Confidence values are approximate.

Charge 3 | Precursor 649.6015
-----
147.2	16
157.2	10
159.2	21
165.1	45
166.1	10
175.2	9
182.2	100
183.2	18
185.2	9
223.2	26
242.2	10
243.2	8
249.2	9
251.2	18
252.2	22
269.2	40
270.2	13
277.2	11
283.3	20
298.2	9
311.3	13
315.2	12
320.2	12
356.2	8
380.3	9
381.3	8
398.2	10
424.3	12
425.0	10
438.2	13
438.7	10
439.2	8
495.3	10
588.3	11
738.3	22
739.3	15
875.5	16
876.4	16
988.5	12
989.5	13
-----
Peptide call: HNEDNQHIWQSDSSSY (prob. 99%)
Modifications: none
Molecular formula: C81H111N25O32
Cleavages seen: 7 of 15
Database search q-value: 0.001
Measured neutral mass: 1945.783 Da
Specificity: one end was not made by the enzyme
Assignments:
-----
147.2	16 "?"
157.2	10 "?"
159.2	21 "Imm-W"
165.1	45 "y1-NH3"
166.1	10 "?"
175.2	9 "?"
182.2	100 "y1"
183.2	18 "?"
185.2	9 "?"
223.2	26 "?"
242.2	10 "?"
243.2	8 "?"
249.2	9 "?"
251.2	18 "y2-H2O"
252.2	22 "b2"
269.2	40 "y2"
270.2	13 "?"
277.2	11 "?"
283.3	20 "?"
298.2	9 "?"
311.3	13 "?"
315.2	12 "?"
320.2	12 "?"
356.2	8 "y3"
380.3	9 "?"
381.3	8 "?"
398.2	10 "?"
424.3	12 "?"
425.0	10 "?"
438.2	13 "b7^2"
438.7	10 "?"
439.2	8 "?"
495.3	10 "?"
588.3	11 "?"
738.3	22 "b6"
739.3	15 "?"
875.5	16 "b7"
876.4	16 "?"
988.5	12 "b8"
989.5	13 "?"
-----

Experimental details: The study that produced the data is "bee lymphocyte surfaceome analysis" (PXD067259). Source organism: Apis mellifera. enzyme=trypsin. Tandem mass spectra were obtained on Orbitrap Exploris 240 by means of HCD fragmentation. Expect fragment mass errors of up to 0.5 m/z.